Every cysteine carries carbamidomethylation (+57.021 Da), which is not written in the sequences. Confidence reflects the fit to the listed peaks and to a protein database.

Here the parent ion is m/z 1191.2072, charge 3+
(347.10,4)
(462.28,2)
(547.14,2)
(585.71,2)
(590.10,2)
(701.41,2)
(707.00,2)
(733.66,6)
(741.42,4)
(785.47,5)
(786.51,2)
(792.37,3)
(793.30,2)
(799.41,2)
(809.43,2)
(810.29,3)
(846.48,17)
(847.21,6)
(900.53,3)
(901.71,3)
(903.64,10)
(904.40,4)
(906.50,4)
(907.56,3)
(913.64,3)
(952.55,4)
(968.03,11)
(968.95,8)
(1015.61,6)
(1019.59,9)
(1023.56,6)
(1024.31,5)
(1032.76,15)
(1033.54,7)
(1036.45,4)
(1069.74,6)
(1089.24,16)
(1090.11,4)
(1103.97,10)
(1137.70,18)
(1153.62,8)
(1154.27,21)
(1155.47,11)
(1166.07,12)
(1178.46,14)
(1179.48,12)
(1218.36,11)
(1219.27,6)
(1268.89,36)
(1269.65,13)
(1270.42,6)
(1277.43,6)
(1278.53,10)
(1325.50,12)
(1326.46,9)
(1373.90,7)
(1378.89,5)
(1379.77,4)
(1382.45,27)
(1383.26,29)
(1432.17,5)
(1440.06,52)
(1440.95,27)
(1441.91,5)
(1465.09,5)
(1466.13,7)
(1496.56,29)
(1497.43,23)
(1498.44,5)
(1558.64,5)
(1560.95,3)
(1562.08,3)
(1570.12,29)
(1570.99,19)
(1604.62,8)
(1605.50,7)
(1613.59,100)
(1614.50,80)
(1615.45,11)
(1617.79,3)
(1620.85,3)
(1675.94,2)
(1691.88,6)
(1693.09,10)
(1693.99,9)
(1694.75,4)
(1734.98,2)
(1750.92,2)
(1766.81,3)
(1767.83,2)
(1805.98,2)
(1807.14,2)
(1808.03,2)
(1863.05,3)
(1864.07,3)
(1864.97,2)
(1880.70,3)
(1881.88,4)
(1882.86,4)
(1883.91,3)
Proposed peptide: WCSFLDNLTEELEENPESTVYDDYKFVTK (confidence 99%)
Formula: C160H231N35O56S | Monoisotopic mass: 3570.6025 Da | Error: -0.8 ppm | Explained intensity: 48% | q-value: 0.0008 | Neutral mass: 3570.600 Da | Residues whose order the peaks leave open: C2-S3, P16-V20, Y24-K29
Marked peaks:
  785.47 y6
  900.53 y7
  1015.61 y8
  1178.46 y9
  1691.88 y14
  846.48 y14++
  1805.98 y15
  903.64 y15++
  968.03 y16++
  1032.76 y17++
  1089.24 y18++
  1153.62 y19++
  1218.36 y20++
  1268.89 y21++
  1325.50 y22++
  1382.45 y23++
  1440.06 y24++
  1496.56 y25++
  1570.12 y26++
  1693.09 y28++
  809.43 b6
  1036.45 b8
  1137.70 b9
  1766.81 b14
  1880.70 b15
  1613.59 y27++ or b26++
  786.51 y6 isotope
  1179.48 y9 isotope
  1767.83 b14 isotope
  1807.14 y15 isotope
  1881.88 b15 isotope

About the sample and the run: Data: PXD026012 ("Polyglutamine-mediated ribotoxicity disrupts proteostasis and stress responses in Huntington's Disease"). The study's record names Homo sapiens and Mus musculus. Sample conditions: method: CID, ion trap MS/MS peak list (MaxQuant). Protease: trypsin. MS2 resolution: low (0.5 m/z tolerance).